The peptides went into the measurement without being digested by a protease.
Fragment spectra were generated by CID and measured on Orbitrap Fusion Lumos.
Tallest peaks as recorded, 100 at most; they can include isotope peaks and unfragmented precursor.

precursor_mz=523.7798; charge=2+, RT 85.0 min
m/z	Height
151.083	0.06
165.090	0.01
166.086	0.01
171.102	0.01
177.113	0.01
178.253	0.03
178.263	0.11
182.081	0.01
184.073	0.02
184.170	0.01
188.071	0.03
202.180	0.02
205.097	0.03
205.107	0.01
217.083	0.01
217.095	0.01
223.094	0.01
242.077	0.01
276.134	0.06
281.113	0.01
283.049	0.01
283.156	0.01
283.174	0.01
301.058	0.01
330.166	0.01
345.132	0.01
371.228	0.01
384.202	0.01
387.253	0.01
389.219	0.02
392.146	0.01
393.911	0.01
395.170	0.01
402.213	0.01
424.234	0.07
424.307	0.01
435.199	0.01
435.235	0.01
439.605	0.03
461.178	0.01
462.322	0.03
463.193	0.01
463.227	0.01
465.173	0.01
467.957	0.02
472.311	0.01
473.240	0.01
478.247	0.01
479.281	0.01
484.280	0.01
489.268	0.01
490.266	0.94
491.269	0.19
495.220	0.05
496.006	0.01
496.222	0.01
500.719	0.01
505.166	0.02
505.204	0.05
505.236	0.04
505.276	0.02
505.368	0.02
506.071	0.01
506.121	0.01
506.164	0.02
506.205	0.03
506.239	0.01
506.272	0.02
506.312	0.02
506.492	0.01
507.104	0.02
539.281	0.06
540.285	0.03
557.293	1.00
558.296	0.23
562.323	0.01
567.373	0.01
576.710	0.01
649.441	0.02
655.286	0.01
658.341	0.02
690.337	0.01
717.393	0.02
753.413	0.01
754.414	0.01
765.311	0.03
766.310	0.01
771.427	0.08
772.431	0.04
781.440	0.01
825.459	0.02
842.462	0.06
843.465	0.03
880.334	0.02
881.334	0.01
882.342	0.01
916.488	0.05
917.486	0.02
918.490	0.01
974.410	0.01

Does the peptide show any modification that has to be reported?
No, none.

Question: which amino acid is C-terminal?
W (tryptophan).

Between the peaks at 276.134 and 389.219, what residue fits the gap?
They sit 113.085 apart, and that matches leucine or isoleucine (L/I) (residue mass 113.084).

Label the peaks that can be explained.
205.097 (y1 +W), 276.134 (y2 +A), 389.219 (y3 +I), 490.266 (y4 +T), 717.393 (y7 +GGI), 217.083 (b2 +SE), 330.166 (b3 +I), 557.293 (b6 +GGI), 658.341 (b7 +T), 771.427 (b8 +I), 842.462 (b9 +A), 539.281 (b6-H2O), 753.413 (b8-H2O), 491.269 (y4 isotope), 540.285 (b6-H2O isotope), 558.296 (b6 isotope), 754.414 (b8-H2O isotope), 772.431 (b8 isotope), 843.465 (b9 isotope)

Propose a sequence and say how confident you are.
SEIGGITIAW
Probability: 0.99

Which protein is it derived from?
Signal transducer and activator of transcription 5A (STAT5A, P42229), residues 622 to 631 (other genes whose proteins hold it: 1).